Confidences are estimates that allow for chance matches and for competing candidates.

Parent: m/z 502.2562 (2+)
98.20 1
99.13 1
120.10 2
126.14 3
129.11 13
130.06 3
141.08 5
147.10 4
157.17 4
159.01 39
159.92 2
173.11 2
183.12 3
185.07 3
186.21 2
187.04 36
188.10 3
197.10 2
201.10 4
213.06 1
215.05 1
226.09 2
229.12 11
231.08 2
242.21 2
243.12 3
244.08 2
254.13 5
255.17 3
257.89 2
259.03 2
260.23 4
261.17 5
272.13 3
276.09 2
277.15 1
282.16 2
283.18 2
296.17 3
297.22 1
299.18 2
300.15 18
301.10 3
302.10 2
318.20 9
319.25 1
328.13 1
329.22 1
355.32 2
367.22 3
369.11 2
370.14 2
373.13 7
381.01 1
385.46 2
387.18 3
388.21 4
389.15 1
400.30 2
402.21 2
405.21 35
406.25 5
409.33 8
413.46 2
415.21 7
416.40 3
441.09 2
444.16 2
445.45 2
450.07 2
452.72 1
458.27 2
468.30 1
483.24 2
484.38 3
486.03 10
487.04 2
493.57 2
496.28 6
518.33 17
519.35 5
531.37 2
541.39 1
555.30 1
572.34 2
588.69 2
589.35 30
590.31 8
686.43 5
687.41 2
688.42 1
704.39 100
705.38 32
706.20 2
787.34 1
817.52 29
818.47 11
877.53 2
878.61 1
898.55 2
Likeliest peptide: DAIDAISGNK, probability 0.99
Modifications: none
Molecular formula: C41H70N12O17
Monoisotopic mass: 1002.4982 Da
Error: -0.3 ppm
Matched intensity: 69%
Bond coverage: 8 of 9
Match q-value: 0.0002
Species: Ruminiclostridium cellulolyticum
Residues whose order the peaks leave open: D1-A2
Assigned peaks: y1+ (147.10); y2+ (261.17); y3+ (318.20); y4+ (405.21); y5+ (518.33); y6+ (589.35); y7+ (704.39); y8+ (817.52); y8++ (409.33); b2+ (187.04); b3+ (300.15); b4+ (415.21); y1-H2O+ (129.11); y2-H2O+ (243.12); y4-NH3+ (388.21); b3-H2O+ (282.16); a2+ (159.01); a3+ (272.13); y4-NH3+ M+1 (389.15); y4+ M+1 (406.25); y5+ M+1 (519.35); y6+ M+1 (590.31); y7+ M+1 (705.38); y8+ M+1 (818.47)

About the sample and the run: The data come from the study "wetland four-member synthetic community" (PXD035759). Experimental condition: organism: Ruminiclostridium cellulolyticum + Desulfovibrio vulgaris + Methanospirillum hungatei + Methanosaeta concilii; strain: H10 + Hildenborough + JF-1 + GP6; material: cells (quad-culture cell pellet); medium: modified VM medium with 10 g/L cellulose. Digested with trypsin. Instrument used: LTQ Orbitrap Elite. Fragmentation used: HCD. The fragment scans are low resolution (about ±0.5 m/z).